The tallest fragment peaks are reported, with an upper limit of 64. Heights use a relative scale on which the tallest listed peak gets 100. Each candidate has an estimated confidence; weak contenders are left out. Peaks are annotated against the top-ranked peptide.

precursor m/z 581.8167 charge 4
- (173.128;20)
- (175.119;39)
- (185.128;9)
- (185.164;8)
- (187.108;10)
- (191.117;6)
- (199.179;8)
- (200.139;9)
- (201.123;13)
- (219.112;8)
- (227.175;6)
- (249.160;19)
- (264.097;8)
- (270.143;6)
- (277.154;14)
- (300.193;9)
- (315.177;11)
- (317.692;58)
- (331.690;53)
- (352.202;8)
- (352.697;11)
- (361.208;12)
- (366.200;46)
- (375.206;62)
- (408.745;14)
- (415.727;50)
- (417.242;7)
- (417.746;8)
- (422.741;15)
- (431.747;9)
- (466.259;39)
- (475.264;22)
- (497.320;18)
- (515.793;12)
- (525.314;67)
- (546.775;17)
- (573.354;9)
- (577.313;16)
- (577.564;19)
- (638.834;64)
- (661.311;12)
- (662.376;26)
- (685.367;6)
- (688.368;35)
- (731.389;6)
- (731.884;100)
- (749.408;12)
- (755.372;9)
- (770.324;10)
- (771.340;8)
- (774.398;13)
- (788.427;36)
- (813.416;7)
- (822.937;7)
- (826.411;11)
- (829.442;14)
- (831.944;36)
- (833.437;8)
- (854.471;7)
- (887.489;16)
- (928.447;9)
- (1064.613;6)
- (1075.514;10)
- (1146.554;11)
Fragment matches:
731.884 → y12++
525.314 → b5
638.834 → y10++
375.206 → b7++
331.690 → b6++
415.727 → y6++
366.200 → b7-H2O++
175.119 → y1
466.259 → b9-H2O++
831.944 → y14++
788.427 → y13++
688.368 → y11++
662.376 → b6
475.264 → b9++
173.128 → int(SL-CO)
577.564 → parent-NH3++++
497.320 → a5
546.775 → y8++
577.313 → parent-H2O++++
422.741 → b8-H2O++
201.123 → int(SL)
749.408 → b7
515.793 → b10-H2O++
315.177 → b3
1146.554 → y9-NH3
187.108 → int(SV)
1075.514 → y8-NH3
928.447 → y7-NH3
431.747 → b8++
300.193 → int(LSV)
185.128 → int(LA)
219.112 → int(AF)
417.242 → y3
813.416 → y6-NH3
822.937 → y14-H2O++
191.117 → int(AF-CO)
731.389 → b7-H2O
685.367 → y5-NH3
Peptide call: SARPLHSLSVLAFDQERLER, near certain, 99%
Mods: none
Elemental formula: C101H166N32O31
Precursor error: -0.9 ppm
Explained intensity: 75%
Bonds covered: 11 of 19
Order not shown by the fragments: S1-R3, P4-L5, L11-A12, F13-D14, Q15-R17, L18-E19

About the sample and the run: This sample is of Homo sapiens origin. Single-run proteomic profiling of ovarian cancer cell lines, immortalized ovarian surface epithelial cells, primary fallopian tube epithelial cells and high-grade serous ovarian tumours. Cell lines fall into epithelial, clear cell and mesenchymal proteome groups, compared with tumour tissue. Sample details: material: high-grade serous ovarian tumour tissue; clinical group: high-grade serous ovarian cancer. For digestion, trypsin was used. Fragmentation by HCD.